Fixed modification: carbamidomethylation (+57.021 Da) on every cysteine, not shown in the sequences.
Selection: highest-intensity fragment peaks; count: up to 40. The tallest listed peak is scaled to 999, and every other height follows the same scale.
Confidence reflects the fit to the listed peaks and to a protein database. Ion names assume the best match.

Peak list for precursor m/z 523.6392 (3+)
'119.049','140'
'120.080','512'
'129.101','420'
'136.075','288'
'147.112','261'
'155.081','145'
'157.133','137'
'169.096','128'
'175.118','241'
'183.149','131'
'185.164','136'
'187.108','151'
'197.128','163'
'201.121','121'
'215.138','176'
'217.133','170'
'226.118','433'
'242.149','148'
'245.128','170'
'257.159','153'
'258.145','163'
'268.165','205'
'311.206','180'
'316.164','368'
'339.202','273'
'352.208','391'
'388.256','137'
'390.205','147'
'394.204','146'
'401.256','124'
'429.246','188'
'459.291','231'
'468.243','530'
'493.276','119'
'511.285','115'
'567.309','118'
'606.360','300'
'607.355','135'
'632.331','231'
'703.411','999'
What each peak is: y1 +K = 147.112, y3 +LQ = 388.256, y4 +A = 459.291, y5 +F = 606.360, y6 +P = 703.411, y6++ = 352.208, b2 +VS = 187.108, b6 = 511.285, y1-H2O = 129.101, y2-H2O = 257.159, y2-NH3 = 258.145, b2-H2O = 169.096, b3-H2O = 268.165, b6-H2O = 493.276, int PGA = 226.118, int GAL = 242.149, int PFA = 316.164, int PGAL = 339.202, int IPFA = 429.246, int PGALE = 468.243, imm(F) = 120.080
Peptide: VSVPGALEIPFALQK (confidence 99%)
Modifications: none; Chemical formula: C74H121N17O20; Share of listed intensity explained: 67%; Measured neutral mass: 1567.896 Da; Order taken from the database: V1-S2, V3-A6, L7-I9, L13-Q14

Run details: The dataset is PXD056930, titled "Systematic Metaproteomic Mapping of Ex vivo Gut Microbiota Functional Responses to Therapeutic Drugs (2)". For digestion, trypsin was used. Precursors were fragmented using HCD; instrument: Orbitrap Exploris 480.